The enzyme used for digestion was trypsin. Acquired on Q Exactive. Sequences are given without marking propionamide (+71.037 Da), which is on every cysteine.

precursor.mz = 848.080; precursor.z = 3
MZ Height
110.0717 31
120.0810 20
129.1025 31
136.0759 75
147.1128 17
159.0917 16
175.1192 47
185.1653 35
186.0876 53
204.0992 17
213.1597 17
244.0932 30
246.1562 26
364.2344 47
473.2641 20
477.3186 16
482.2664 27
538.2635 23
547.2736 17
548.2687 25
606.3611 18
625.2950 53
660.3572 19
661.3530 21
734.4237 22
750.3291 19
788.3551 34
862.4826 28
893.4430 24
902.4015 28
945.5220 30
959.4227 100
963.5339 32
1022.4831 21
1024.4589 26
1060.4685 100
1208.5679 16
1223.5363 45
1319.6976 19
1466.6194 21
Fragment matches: y1 = 175.12, y4 = 538.26, y5 = 625.30, y6 = 788.36, y7 = 902.40, y8 = 959.42, y9 = 1060.47, y10 = 1223.54, y12 = 1466.62, b3 = 364.23, b4 = 477.32, b5 = 606.36, b6 = 734.42, b7 = 862.48, b8 = 963.53, b8^2 = 482.27, b11 = 1319.70, b11^2 = 660.36, y17-18^2 = 1024.46, b8-18 = 945.52, b8-18^2 = 473.26, int. NE = 244.09, Imm-H = 110.07, Imm-F = 120.08, Imm-Y = 136.08
Hits:
* ILHIEQQTLNEYTGNYSSFER | 50%
* ILHIEQQTINEYTGNYSSFER | 50%
These differ only by I and L, which have the same mass.
Apparently also in the isolation window: ANADDWETMIDTNAK (2+, m/z 847.87): y1 = 147.11, b2 = 186.09, y5 = 548.27, y6 = 661.35, y8 = 893.44, y9 = 1022.48, y10 = 1208.57